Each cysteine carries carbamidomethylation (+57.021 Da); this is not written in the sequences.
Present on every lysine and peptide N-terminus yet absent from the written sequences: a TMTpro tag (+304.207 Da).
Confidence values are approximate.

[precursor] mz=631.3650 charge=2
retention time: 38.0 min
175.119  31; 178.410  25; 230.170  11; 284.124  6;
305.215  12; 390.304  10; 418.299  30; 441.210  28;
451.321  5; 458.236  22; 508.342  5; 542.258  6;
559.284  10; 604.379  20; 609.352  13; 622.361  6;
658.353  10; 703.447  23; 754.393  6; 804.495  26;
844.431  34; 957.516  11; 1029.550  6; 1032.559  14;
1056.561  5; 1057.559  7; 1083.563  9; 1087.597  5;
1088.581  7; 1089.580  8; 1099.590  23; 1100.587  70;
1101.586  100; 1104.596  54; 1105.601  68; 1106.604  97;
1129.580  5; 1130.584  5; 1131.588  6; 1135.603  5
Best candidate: LWVTPGER
Reliability: confident, 99%
Also possible: none in contention
Modifications: only the fixed ones | Elemental formula: C52[13C]7H93N13[15N]2O15 | Precursor mass error: +0.3 ppm | Backbone bonds with an ion: 5 of 7 | Protein match: Uncharacterized protein KIAA2013 (KIAA2013, Q8IYS2) | Location: 107-114 | Species: Homo sapiens | Observed mass: 1260.715 Da | Order not fixed by the main ion series: P5-E7
Marked peaks:
- y1, 175.119
- int(PGE), 284.124
- intact tag, 305.215
- a1, 390.304
- b1, 418.299
- y4-NH3, 441.210
- y4, 458.236
- y5-NH3, 542.258
- y5, 559.284
- b2, 604.379
- precursor-H2O 2+, 622.361
- y6, 658.353
- b3, 703.447
- b4, 804.495
- y7, 844.431

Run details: Sampled organism(s): Homo sapiens. Sample details: strain: HCT116; material: cell lysate; extract: soluble fraction after 48-58 °C heat gradient; multiplexed treatments: water control, O-acetyl-ADP-ribose, ADP-ribose, nicotinamide, NAD, AMP (1 mM each). The digesting enzyme was trypsin. Run on Orbitrap Fusion Lumos, fragmented with HCD.